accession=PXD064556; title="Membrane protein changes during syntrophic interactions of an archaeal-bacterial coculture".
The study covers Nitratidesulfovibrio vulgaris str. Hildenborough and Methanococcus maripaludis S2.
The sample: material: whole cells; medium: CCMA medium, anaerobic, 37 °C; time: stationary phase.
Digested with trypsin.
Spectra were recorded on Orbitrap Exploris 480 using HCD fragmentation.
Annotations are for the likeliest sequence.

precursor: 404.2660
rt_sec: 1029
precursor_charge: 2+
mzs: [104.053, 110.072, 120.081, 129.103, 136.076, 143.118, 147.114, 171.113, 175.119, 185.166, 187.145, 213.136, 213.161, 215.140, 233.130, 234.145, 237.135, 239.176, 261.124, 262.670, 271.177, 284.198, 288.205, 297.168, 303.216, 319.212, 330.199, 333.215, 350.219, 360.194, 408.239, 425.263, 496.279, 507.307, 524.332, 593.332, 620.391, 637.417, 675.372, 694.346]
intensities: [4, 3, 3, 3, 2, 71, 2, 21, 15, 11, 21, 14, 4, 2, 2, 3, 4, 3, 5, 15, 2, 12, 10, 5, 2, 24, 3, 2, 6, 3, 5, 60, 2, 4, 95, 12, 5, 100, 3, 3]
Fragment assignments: 110.072 H immonium, 143.118 a2, 171.113 b2, 175.119 y1, 185.166 internal-IV-CO, 213.161 internal-IV, 237.135 internal-VH, 262.670 y4^2, 271.177 y2-NH3, 284.198 b3, 288.205 y2, 319.212 y5^2, 350.219 internal-IVH, 408.239 y3-NH3, 425.263 y3, 507.307 y4-NH3, 524.332 y4, 620.391 y5-NH3, 637.417 y5
Interpretation: GIIVHLR - 99%
Modifications: none
Chemical formula: C37H66N12O8
Intensity explained: 82%
Bonds covered: 5 of 6
Organism: Nitratidesulfovibrio vulgaris
Neutral mass: 806.517 Da
Order not fixed by the main ion series: G1-I2